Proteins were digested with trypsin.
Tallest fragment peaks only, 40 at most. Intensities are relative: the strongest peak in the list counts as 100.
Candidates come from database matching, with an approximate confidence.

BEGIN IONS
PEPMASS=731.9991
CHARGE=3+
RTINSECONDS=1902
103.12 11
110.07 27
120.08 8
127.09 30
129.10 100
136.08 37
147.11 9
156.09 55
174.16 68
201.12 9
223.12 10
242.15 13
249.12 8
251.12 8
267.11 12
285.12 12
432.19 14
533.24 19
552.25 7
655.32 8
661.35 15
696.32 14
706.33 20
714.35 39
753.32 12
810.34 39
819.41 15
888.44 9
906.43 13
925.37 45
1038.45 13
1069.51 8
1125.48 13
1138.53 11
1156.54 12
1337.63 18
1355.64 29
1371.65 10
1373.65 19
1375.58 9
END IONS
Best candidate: GPSQAQHISYSLDGGYTFEH 99%
Modifications: none
Formula: C97H136N26O33
Error: -0.4 ppm
Matched intensity: 45%
Cleavages seen: 10 of 19
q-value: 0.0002
Stretches of unproven order: G1-H7, S9-Y10, G15-Y16, E19-H20
Peaks accounted for: 925.37 = y8, 810.34 = y7, 136.08 = immonium Y, 127.09 = a2, 110.07 = immonium H, 706.33 = b7, 533.24 = y4, 819.41 = b8, 432.19 = y3, 1125.48 = y10, 1038.45 = y9, 285.12 = y2, 267.11 = y2-H2O, 753.32 = y6, 1156.54 = b11, 1138.53 = b11-H2O, 1375.58 = y12, 888.44 = b9-H2O, 201.12 = internal IS, 1069.51 = b10, 120.08 = immonium F